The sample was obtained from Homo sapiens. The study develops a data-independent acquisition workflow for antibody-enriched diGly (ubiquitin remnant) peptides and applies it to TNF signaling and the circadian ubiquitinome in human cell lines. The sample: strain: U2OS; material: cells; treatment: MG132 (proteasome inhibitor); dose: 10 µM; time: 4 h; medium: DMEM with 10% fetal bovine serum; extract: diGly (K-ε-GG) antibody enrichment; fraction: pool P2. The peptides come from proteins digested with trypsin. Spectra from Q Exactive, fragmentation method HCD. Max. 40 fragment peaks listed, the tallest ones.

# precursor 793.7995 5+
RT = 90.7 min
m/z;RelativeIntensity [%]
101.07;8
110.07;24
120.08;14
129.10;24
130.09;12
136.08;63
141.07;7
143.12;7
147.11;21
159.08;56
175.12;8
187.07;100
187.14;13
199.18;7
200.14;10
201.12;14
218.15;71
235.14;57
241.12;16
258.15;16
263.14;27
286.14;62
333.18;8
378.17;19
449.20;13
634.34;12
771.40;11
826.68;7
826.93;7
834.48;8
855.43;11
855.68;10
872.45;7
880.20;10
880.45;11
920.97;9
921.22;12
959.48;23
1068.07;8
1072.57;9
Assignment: DAVYVDLGGSHVFQDEVGPTHELVQSLISTHSTIDAK, probable, 90%
Mods: none
Monoisotopic mass: 3963.9490 Da
Matched intensity: 83%
Backbone bonds with an ion: 11 of 36
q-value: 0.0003
Organism: Homo sapiens
Measured neutral mass: 3963.961 Da
Explained peaks: 101.07 = Q immonium, 110.07 = H immonium, 120.08 = F immonium, 129.10 = y1-H2O, 130.09 = y1-NH3, 136.08 = Y immonium, 147.11 = y1, 159.08 = a2, 187.07 = b2, 200.14 = y2-H2O, 201.12 = y2-NH3, 218.15 = y2, 235.14 = int. VY-CO, 258.15 = a3, 263.14 = int. VY, 286.14 = b3, 333.18 = y3, 378.17 = int. YVD, 449.20 = b4, 634.34 = y6, 771.40 = y7, 855.43 = y8-NH3, 872.45 = y8, 959.48 = y9, 1072.57 = y10